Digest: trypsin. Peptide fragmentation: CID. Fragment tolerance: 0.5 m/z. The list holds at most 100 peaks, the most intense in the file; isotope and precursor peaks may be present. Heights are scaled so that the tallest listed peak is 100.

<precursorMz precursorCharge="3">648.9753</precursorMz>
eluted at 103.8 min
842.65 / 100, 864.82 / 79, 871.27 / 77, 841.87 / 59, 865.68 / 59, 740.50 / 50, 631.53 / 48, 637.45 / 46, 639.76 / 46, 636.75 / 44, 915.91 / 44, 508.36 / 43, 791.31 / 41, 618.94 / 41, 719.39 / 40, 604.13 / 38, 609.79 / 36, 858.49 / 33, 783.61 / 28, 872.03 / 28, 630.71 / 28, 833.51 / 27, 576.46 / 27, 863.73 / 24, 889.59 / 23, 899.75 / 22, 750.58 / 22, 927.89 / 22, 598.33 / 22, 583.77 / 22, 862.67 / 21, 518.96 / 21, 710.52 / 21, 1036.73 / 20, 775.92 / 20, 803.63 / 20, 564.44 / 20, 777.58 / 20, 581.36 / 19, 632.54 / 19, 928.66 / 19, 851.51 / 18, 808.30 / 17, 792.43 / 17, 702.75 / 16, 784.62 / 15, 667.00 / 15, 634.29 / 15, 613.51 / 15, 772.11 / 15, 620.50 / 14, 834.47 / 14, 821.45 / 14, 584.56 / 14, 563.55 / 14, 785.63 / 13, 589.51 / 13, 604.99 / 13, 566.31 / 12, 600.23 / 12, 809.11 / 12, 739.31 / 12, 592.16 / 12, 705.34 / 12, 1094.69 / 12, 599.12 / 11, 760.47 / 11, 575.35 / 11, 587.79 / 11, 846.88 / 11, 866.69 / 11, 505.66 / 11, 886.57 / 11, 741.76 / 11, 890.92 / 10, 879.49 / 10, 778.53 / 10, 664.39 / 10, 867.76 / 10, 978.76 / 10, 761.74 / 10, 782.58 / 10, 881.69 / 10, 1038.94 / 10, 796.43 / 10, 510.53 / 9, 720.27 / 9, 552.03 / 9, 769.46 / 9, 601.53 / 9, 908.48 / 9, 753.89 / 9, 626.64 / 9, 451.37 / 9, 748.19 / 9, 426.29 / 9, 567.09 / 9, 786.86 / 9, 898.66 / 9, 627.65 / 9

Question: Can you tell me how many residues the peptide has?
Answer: It has 15 residues.

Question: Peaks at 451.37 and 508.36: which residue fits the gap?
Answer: Between the peaks lies a gap of 56.99, matching glycine (G), for which the residue mass is 57.02.

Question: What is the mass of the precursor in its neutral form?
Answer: Neutral mass: 1943.904 Da; formula: (m/z − 1.00728) × 3.

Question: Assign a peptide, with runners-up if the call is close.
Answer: NFKPEEYWTIEGEFR, firm

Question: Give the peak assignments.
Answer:
426.29: y7++
451.37: y3
508.36: y4
598.33: b9++ or b5-H2O
637.45: y5
719.39: b11++
842.65: y13++
851.51: y7
908.48: b7
915.91: y14++

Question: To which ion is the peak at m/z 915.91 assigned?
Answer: The m/z 915.91 peak is y14++, meaning the last 14 residues (FKPEEYWTIEGEFR), charge 2+.

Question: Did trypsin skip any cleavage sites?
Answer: No, none.